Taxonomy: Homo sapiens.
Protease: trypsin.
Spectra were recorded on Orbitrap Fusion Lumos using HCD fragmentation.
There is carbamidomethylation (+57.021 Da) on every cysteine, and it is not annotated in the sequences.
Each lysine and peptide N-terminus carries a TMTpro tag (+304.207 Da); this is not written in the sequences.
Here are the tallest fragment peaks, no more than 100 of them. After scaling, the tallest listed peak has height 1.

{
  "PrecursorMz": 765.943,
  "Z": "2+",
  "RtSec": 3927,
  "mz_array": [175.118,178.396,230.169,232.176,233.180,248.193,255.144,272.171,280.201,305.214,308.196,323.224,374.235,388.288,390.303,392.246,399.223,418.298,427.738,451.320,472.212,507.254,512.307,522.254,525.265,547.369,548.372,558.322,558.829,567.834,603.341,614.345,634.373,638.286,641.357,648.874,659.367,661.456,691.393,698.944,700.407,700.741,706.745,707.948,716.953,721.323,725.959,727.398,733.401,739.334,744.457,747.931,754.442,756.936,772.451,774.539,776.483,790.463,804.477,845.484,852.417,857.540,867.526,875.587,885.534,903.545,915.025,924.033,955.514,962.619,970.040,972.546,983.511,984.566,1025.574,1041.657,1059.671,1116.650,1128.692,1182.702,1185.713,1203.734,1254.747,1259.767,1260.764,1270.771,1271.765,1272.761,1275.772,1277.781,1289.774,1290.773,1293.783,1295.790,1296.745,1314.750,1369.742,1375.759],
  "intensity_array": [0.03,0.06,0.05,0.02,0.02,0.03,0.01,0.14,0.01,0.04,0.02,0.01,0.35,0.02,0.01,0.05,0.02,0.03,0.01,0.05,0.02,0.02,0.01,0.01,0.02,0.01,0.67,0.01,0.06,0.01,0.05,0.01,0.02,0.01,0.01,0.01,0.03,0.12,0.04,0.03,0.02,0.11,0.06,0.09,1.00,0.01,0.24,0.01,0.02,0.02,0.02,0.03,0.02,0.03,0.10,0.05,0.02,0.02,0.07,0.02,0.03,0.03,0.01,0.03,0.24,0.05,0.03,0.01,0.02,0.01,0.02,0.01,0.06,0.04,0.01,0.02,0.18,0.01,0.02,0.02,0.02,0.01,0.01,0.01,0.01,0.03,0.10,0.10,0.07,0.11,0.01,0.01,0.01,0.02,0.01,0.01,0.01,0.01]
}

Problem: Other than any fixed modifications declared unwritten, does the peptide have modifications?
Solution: Yes, this peptide has phosphorylation on S1.

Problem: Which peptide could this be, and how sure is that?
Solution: S(ph)PSTLLPK
Probability: 99%
Other candidates: none

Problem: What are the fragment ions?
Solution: 451.320 y1 +K; 548.372 y2 +P; 661.456 y3 +L; 774.539 y4 +L; 875.587 y5 +T; 962.619 y6 +S; 1059.671 y7 +P; 472.212 b1 +S(ph); 983.511 b6; 1041.657 y7-18; 558.322 b3-98; 638.286 b3-18; 659.367 b4-98; 739.334 b4-18; 772.451 b5-98; 852.417 b5-18; 885.534 b6-98; 955.514 a6; 716.953 precursor-98^2+; 756.936 precursor-18^2+; 399.223 PSTL internal; 512.307 PSTLL internal; 305.214 tag ion

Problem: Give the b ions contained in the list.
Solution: b1 and b6.